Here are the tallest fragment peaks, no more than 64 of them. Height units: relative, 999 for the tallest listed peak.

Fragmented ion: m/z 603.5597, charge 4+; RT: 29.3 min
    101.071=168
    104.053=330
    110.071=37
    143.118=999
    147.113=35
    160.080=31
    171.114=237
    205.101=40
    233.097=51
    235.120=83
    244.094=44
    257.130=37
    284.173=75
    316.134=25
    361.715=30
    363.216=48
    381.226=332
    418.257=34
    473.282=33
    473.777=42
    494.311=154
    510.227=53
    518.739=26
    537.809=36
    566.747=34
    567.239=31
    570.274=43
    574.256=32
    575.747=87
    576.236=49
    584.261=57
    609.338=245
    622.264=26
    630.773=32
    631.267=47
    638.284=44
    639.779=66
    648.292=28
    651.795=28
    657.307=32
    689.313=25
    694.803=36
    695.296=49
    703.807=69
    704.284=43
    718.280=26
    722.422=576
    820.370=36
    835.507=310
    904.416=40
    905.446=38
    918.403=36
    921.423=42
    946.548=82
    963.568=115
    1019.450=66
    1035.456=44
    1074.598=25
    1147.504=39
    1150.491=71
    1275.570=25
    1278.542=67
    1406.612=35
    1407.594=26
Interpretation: GLMTTVHSYTNDQQILDLPHK
Confidence in the match: high, 90%
Calculated monoisotopic mass: 2410.1951 Da; Error: +6.0 ppm; Intensity explained: 72%; Bonds covered: 9 of 20; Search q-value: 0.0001; Residues whose order the peaks leave open: G1-L2, M3-Q13
Fragment annotation:
y1 +K	147.113
y2 +H	284.173
y3 +P	381.226
y4 +L	494.311
y5 +D	609.338
y6 +L	722.422
y6 2+	361.715
y7 +I	835.507
y7 2+	418.257
y8 +Q	963.568
b2 +GL	171.114
y3-H2O	363.216
y8-NH3	946.548
y8-H2O 2+	473.282
y8-NH3 2+	473.777
y9-NH3	1074.598
y9-NH3 2+	537.809
b12-H2O 2+	651.795
a2	143.118
int(MT-CO)	205.101
int(MT)	233.097
int(PH)	235.120
int(DQ)	244.094
Imm-Q	101.071
Imm-M	104.053
Imm-H	110.071

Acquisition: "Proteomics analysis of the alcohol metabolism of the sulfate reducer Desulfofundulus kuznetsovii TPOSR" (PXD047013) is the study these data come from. The sample was obtained from Desulfofundulus sp. TPOSR. The sample: strain: TPOSR (DSM 110707); genome: GCF_011393055.1; material: cells; treatment: lactate (20 mM) as electron donor; time: mid-exponential phase. The proteins had been digested by trypsin. The instrument in this experiment was Orbitrap Exploris 480; ions were fragmented by HCD.